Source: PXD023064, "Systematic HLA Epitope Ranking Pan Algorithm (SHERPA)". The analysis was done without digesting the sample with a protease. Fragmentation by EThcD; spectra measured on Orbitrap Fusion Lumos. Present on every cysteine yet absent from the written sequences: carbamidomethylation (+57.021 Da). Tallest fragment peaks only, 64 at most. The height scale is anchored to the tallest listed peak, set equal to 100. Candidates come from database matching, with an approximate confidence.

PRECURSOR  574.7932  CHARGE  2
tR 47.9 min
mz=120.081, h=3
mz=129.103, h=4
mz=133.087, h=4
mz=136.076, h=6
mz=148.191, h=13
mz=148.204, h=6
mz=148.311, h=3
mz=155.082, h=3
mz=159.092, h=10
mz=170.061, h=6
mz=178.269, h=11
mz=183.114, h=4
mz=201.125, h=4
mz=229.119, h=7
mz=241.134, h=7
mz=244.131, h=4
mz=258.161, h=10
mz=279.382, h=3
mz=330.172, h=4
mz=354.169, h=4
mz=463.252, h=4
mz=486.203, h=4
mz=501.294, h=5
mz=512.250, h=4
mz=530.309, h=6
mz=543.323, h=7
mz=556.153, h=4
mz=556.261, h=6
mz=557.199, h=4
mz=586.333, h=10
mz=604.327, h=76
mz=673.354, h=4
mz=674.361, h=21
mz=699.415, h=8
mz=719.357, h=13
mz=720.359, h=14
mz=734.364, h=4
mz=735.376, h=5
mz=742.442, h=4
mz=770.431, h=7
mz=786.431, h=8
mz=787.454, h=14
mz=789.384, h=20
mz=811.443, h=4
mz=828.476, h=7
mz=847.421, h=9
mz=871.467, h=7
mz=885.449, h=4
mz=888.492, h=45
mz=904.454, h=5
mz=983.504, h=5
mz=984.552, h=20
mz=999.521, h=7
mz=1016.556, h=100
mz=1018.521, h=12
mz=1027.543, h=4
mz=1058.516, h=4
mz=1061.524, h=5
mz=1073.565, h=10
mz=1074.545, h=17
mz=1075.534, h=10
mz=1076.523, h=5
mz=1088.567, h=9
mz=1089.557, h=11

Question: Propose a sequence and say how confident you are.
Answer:
- WVQDKITQM (almost certain)

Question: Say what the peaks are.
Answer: 159.092 [immonium W] | 244.131 [internal-DK] | 258.161 [a2] | 604.327 [z5] | 673.354 [c5-H] | 674.361 [c5] | 719.357 [z6] | 720.359 [z6+H] | 735.376 [y6] | 770.431 [b6] | 787.454 [c6] | 847.421 [z7] | 871.467 [b7] | 888.492 [c7] | 999.521 [b8] | 1016.556 [c8]